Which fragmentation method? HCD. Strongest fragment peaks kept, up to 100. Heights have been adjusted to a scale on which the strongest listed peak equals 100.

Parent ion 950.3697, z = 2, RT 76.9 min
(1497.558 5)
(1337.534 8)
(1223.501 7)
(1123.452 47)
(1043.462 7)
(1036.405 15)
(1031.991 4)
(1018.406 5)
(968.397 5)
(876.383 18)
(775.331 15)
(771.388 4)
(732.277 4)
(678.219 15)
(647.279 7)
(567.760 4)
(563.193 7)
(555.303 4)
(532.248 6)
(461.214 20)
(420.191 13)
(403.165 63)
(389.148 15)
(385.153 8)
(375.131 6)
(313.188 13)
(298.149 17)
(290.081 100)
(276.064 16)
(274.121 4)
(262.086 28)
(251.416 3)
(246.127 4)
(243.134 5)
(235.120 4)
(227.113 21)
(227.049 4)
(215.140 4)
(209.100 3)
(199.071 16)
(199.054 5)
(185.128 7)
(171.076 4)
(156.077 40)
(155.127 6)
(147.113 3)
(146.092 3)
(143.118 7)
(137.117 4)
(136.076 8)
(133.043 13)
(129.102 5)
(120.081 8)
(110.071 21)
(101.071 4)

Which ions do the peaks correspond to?
156.077 -> y1; 227.113 -> y2; 298.149 -> y3; 461.214 -> y4; 532.248 -> y5; 647.279 -> y6; 775.331 -> y8; 876.383 -> y9; 1036.405 -> y10; 1123.452 -> y11; 1337.534 -> y13; 1497.558 -> y14; 290.081 -> b2; 403.165 -> b3; 563.193 -> b4; 678.219 -> b5; 209.100 -> y2-H2O; 1018.406 -> y10-H2O; 385.153 -> b3-H2O; 133.043 -> a1; 262.086 -> a2; 215.140 -> EL-CO internal; 243.134 -> EL internal; 246.127 -> LC[Carbamidomethyl]-CO internal; 274.121 -> LC[Carbamidomethyl] internal; 276.064 -> C[Carbamidomethyl]D internal; 375.131 -> C[Carbamidomethyl]DV internal; 389.148 -> LC[Carbamidomethyl]D internal; 110.071 -> imm H; 136.076 -> imm Y

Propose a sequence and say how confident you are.
C[Carbamidomethyl]ELC[Carbamidomethyl]DVSC[Carbamidomethyl]TGADAYAAH (99%)

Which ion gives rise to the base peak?
m/z 290.081 is assigned as b2, that is, the first 2 residues (CE), charge 1+.

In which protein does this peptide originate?
Zinc finger RNA-binding protein (ZFR, Q96KR1), residues 384 to 400.